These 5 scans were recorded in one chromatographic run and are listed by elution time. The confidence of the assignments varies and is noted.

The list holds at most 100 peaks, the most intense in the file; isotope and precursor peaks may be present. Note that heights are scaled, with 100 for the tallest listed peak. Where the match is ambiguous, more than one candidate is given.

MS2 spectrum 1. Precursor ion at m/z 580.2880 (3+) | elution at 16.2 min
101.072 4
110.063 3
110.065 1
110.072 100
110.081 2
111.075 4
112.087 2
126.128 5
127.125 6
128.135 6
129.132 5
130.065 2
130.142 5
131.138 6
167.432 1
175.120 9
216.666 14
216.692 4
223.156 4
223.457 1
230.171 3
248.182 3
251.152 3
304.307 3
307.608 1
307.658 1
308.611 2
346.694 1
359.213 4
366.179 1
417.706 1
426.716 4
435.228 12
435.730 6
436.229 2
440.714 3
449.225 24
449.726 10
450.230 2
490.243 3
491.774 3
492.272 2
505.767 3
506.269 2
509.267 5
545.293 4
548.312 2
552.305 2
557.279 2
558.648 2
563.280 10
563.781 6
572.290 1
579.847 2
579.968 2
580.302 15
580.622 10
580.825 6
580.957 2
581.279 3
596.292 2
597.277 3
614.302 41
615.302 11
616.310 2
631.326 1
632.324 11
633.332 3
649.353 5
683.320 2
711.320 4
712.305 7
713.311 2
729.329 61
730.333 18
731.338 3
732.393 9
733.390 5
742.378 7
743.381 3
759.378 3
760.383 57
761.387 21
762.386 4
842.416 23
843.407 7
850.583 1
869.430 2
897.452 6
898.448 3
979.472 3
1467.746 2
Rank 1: (tmt)-EWSQHIN(deam)GASHSR - 99%
Precursor error: +2.1 ppm; Measured neutral mass: 1737.842 Da
Peaks accounted for:
ion	m/z
imm. H	110.072
y7	729.329
b4	760.383
y6	614.302
b5++	449.225
y8	842.416
b4 iso1	761.387
y7 iso1	730.333
y6 iso1	615.302
b3	632.324
b7++	563.280
b5++ iso1	449.726
a4	732.393
y1	175.120
y7-NH3	712.305
b4-H2O	742.378
b5	897.452
b7++ iso1	563.781
tag reporter	131.138
tag reporter	127.125
tag reporter	128.135
tag reporter	129.132
tag reporter	126.128
tag reporter	130.142
a4 iso1	733.390
b2	545.293
imm. Q	101.072
y7-H2O	711.320
b1	359.213
int HI-CO	223.156
b4 iso2	762.386
imm. H iso1	111.075
y9	979.472
b5 iso1	898.448
y9++	490.243
intact tag	230.171
b4-H2O iso1	743.381
b5-NH3++	440.714
y6-NH3	597.277
b6++	505.767
y7 iso2	731.338
b3 iso1	633.332
int HI	251.152
b5++ iso2	450.230
imm. R-NH3	112.087
y6 iso2	616.310
b6++ iso1	506.269
y5	557.279
y7-NH3 iso1	713.311
y6-H2O	596.292
int HIN(deam)	366.179
y6++	307.658

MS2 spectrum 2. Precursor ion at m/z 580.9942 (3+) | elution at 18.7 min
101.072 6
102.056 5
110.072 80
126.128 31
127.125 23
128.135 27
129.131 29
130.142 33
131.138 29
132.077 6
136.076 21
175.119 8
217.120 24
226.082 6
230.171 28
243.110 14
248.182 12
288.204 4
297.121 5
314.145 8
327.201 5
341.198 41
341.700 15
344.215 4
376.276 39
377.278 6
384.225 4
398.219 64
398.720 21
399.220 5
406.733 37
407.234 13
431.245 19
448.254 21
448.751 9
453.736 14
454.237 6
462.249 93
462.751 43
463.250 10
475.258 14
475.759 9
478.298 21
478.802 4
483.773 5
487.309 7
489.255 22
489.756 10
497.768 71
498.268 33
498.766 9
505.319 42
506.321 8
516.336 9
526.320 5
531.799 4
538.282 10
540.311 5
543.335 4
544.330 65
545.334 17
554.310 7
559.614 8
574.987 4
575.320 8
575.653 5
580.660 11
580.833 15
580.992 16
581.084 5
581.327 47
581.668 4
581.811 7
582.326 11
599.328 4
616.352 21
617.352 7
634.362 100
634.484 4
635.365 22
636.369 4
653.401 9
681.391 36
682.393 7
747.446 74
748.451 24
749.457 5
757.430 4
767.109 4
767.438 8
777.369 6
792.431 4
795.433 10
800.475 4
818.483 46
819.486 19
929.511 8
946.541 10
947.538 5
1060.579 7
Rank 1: (tmt)-NSLHNQAIEEK(tmt) - 99%
Precursor error: +2.1 ppm; Measured neutral mass: 1739.961 Da
Peaks accounted for:
ion	m/z
y3	634.362
b6++	462.249
imm. H	110.072
y4	747.446
b7++	497.768
b3	544.330
b5++	398.219
y5	818.483
b6++ iso1	462.751
y2	505.319
b4++	341.198
y1	376.276
b4	681.391
b7++ iso1	498.268
tag reporter	130.142
tag reporter	126.128
tag reporter	131.138
tag reporter	129.131
intact tag	230.171
tag reporter	128.135
y4 iso1	748.451
tag reporter	127.125
b7-NH3++	489.255
y3 iso1	635.365
b5++ iso1	398.720
y3-H2O	616.352
y5 iso1	819.486
b2	431.245
b3 iso1	545.334
precursor+++	580.992
b4++ iso1	341.700
int NQ	243.110
b6-NH3++	453.736
y6	946.541
b6++ iso2	463.250
b7-NH3++ iso1	489.756
b5	795.433
a3	516.336
b7++ iso2	498.766
int NQA	314.145
y2 iso1	506.321
precursor-NH3+++	575.320
y6-NH3	929.511
a5	767.438
b4 iso1	682.393
b8++	554.310
y7	1060.579
y3-H2O iso1	617.352
y2-H2O	487.309
y1 iso1	377.278
b6-NH3++ iso1	454.237
imm. Q	101.072
precursor-NH3+++ iso1	575.653
imm. E	102.056
y4 iso2	749.457
b5++ iso2	399.220
b3-H2O	526.320
y6 iso1	947.538
y5-H2O	800.475
b1	344.215
y3 iso2	636.369
y8++	599.328
precursor-H2O+++	574.987

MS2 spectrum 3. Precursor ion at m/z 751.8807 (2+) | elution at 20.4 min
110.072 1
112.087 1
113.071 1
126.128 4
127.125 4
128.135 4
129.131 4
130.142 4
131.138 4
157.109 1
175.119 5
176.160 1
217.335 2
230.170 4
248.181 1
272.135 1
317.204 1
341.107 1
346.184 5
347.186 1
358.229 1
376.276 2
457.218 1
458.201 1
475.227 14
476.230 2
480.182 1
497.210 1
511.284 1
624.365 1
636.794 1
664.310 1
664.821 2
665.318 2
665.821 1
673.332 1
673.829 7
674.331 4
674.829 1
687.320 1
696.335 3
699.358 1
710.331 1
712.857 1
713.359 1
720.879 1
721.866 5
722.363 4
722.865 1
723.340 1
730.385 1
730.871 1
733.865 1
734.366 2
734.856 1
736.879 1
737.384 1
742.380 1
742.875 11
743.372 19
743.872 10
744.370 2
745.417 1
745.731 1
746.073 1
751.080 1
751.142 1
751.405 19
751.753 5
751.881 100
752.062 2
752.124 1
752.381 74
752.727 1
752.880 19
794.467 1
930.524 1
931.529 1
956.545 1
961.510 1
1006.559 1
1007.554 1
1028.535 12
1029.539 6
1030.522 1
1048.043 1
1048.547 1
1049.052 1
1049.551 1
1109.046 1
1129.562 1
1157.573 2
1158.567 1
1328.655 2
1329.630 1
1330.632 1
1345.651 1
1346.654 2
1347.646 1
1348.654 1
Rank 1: (tmt)-SGHLGLPDEGNR + a sodium ion in place of a proton (+21.982 Da) (site open) - 90%
Measured neutral mass: 1501.747 Da
Peaks accounted for:
ion	m/z
precursor++	751.881
precursor++ iso1	752.381
precursor-NH3++	743.372
precursor++ iso2	752.880
y4	475.227
b8	1028.535
precursor-H2O++	742.875
precursor-NH3++ iso1	743.872
b8 iso1	1029.539
y1	175.119
y3	346.184
tag reporter	131.138
tag reporter	128.135
tag reporter	130.142
tag reporter	126.128
tag reporter	129.131
intact tag	230.170
tag reporter	127.125
b11++ iso1	665.318
y4 iso1	476.230
b11++	664.821
b11	1328.655
precursor-NH3++ iso2	744.370
b9	1157.573
b11++ iso2	665.821
imm. R-NH3	112.087
y4-H2O	457.218
b9 iso1	1158.567
b1	317.204
y4-NH3	458.201
y2-NH3	272.135
b6	794.467
y1-H2O	157.109
y3 iso1	347.186
b3	511.284
b4	624.365
imm. H	110.072

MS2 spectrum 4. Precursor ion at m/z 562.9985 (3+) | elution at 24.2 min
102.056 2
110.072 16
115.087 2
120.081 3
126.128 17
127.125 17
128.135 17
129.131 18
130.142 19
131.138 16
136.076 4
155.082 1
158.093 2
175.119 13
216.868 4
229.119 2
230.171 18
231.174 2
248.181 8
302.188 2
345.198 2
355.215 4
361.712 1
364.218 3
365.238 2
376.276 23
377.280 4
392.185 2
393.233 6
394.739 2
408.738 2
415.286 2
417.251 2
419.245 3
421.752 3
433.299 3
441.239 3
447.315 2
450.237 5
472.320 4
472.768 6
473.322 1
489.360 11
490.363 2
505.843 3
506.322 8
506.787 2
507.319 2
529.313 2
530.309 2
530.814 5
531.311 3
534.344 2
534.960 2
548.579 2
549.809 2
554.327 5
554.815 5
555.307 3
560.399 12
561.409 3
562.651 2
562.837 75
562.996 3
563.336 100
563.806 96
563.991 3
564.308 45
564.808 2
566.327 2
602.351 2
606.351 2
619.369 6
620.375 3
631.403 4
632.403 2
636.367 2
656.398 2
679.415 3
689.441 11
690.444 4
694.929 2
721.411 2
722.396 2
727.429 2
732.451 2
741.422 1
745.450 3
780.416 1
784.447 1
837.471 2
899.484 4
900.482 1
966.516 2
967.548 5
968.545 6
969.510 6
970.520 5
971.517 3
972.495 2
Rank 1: K(tmt)GGPSAGDVEAIK(tmt) - 70%; or (tmt)-KGGPSAGDVEAIK(tmt) - 25%
The fragments leave the site open.
Measured neutral mass: 1685.974 Da
Peaks accounted for for the first candidate:
ion	m/z
y1	376.276
tag reporter	130.142
tag reporter	129.131
intact tag	230.171
tag reporter	126.128
tag reporter	127.125
tag reporter	128.135
tag reporter	131.138
y3	560.399
y2	489.360
y4	689.441
b8++	450.237
b8	899.484
y1 iso1	377.280
b6-H2O++	355.215
y4 iso1	690.444
b6++	364.218
b8-H2O++	441.239
precursor+++	562.996
imm. E	102.056
b5	656.398
b2	415.286
b6	727.429
intact tag iso1	231.174
y2 iso1	490.363
b7	784.447
b8 iso1	900.482

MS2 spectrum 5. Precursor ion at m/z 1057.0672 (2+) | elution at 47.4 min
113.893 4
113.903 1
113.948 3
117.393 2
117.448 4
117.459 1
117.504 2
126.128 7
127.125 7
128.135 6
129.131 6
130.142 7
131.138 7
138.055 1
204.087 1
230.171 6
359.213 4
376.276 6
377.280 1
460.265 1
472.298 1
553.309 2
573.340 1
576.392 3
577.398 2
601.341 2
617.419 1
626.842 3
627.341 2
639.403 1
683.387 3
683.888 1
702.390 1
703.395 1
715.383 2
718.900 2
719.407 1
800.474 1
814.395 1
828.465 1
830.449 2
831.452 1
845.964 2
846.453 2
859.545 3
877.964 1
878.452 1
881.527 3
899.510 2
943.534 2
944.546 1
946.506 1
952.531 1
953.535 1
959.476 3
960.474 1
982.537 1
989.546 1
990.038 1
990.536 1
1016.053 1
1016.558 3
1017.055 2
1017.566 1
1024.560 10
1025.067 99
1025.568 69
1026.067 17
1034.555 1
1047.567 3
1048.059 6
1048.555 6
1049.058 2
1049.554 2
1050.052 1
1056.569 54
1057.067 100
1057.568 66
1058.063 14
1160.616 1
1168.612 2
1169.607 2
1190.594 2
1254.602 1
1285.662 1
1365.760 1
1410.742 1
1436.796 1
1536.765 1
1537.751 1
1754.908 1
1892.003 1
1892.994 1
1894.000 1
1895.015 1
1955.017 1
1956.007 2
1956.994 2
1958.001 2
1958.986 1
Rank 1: (tmt)-ELENLAAM(ox)DLELQK(tmt), carrying a sodium ion in place of a proton (+21.982 Da) at an undetermined site - 40%
Measured neutral mass: 2112.120 Da
Peaks accounted for:
ion	m/z
precursor++	1057.067
precursor-CH4SO++	1025.067
precursor-CH4SO++ iso1	1025.568
precursor++ iso1	1057.568
precursor-CH4SO++ iso2	1026.067
precursor++ iso2	1058.063
tag reporter	131.138
tag reporter	130.142
tag reporter	126.128
tag reporter	127.125
intact tag	230.171
tag reporter	129.131
tag reporter	128.135
y1	376.276
precursor-H2O++	1048.059
precursor-H2O++ iso1	1048.555
b1	359.213
y5	859.545
precursor-H2O++ iso3	1049.554
precursor-H2O++ iso2	1049.058
b9-CH4SO	1190.594
b3	601.341
b6	899.510
b4	715.383
y13-CH4SO++	845.964
y13++	877.964
a3	573.340
a5	800.474
b5	828.465
y3	617.419
b7-H2O iso1	953.535
b2	472.298
b7-H2O	952.531
y1 iso1	377.280
y9	1285.662
y13	1754.908

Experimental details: This sample is of Rattus norvegicus origin. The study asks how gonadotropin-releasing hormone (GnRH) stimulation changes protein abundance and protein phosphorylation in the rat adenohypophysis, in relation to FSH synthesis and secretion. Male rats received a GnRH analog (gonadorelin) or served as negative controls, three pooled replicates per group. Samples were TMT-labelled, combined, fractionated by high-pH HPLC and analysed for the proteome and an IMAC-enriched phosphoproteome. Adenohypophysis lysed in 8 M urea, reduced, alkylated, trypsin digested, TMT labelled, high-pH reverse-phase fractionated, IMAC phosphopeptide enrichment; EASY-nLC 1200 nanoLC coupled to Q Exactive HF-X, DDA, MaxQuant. Conditions of this sample: material: adenohypophysis; multiplexed conditions: negative control and GnRH (gonadorelin) treated. The protease used was trypsin. For these spectra the fragmentation method was HCD.